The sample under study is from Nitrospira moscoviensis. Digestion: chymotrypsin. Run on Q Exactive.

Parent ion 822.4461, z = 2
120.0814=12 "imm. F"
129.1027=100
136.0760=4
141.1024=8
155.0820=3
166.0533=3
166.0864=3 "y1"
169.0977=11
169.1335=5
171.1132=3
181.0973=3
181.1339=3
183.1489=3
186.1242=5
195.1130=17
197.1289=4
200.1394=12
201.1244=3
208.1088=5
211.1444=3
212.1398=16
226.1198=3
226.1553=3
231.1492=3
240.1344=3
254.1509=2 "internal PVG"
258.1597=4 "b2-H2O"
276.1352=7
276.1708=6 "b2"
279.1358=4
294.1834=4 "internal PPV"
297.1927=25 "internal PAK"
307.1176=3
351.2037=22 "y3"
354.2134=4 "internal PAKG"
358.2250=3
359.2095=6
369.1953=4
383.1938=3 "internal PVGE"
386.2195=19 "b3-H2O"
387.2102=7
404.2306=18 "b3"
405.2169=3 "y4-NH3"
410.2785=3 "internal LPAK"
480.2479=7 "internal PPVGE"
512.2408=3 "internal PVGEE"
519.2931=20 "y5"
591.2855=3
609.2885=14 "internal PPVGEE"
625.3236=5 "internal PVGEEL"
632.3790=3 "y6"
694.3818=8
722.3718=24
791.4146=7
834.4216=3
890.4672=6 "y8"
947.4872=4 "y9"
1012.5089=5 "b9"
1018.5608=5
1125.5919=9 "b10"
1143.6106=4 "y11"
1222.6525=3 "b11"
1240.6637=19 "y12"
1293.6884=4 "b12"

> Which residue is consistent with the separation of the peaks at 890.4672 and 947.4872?
The gap equals 57.0200 and corresponds to glycine (G), which has a residue mass of 57.0215.

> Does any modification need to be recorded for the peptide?
No, there is none to report.

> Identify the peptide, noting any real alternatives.
KFQPPVGEELPAKGF
Reliability: 99%

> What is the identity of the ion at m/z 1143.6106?
That peak, m/z 1143.6106, is y11: the last 11 residues (PVGEELPAKGF), charge 1+.